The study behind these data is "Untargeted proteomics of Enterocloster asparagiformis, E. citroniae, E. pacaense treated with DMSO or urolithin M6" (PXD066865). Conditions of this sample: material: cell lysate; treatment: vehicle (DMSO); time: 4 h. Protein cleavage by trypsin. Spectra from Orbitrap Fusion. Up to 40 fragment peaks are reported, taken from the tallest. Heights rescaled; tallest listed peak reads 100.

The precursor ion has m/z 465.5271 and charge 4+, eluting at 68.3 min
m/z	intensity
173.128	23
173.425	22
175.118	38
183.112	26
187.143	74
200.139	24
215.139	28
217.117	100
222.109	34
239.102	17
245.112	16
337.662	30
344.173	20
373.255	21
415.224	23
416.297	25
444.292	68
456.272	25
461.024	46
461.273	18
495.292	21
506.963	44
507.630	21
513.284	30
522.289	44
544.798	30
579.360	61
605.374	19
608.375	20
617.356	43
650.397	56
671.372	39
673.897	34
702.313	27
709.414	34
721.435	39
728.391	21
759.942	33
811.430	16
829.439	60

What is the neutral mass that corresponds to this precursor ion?
1858.079 Da = 4 × (m/z − 1.00728).

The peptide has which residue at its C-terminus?
R (arginine).

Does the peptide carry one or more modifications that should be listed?
The answer is no.

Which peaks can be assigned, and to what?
{"175.118": "y1 +R", "416.297": "y3 +LK", "579.360": "y4 +Y", "650.397": "y5 +A", "721.435": "y6 +A", "617.356": "y10++", "673.897": "y11++ +L", "709.414": "y12++ +A", "759.942": "y13++ +T", "506.963": "y13+++", "544.798": "y9-NH3++", "495.292": "b5-H2O", "608.375": "b6-H2O", "200.139": "a2", "461.024": "precursor-H2O++++", "461.273": "precursor-NH3++++", "187.143": "IT-CO internal", "215.139": "IT internal"}

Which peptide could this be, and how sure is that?
QVITALKQQQAAYLKR (confidence 99%)

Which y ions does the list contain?
y1, y3, y4, y5, y6, y10, y11, y12 and y13.

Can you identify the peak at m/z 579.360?
Peak m/z 579.360 -> y4: the last 4 residues (YLKR), charge 1+.

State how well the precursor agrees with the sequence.
By calculation the m/z is 465.5270, which means an error of +0.2 ppm.